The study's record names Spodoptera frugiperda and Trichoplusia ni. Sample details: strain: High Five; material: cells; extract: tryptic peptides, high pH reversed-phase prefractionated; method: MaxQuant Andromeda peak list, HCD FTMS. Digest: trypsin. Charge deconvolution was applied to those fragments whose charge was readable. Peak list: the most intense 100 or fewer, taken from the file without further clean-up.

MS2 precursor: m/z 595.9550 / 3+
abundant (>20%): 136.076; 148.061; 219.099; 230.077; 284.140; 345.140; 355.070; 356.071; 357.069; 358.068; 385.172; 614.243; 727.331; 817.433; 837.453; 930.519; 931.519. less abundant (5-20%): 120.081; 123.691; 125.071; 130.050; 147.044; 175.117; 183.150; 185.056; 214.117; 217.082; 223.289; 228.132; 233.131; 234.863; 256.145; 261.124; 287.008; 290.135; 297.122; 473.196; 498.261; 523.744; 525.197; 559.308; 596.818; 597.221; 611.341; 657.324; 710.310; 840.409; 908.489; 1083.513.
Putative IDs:
1. DNPSEALIQSEQIAAAE - strong
PTMs: none
Theoretical neutral mass: 1784.8428 Da
Error: +0.2 ppm
Backbone bonds with an ion: 7 of 16
Measured neutral mass: 1784.843 Da
Order not shown by the fragments: D1-N2, P3-A6, Q9-A14
Peaks accounted for:
- 148.061: y1+
- 219.099: y2+
- 290.135: y3+
- 230.077: b2+
- 614.243: b6+
- 727.331: b7+
- 840.409: b8+
- 130.050: y1-H2O+
- 525.197: b5-H2O+
- 710.310: b7-NH3+
- 214.117: internal AAA
- 345.140: internal QSE
- 385.172: internal PSEA
- 498.261: internal PSEAL
- 611.341: internal PSEALI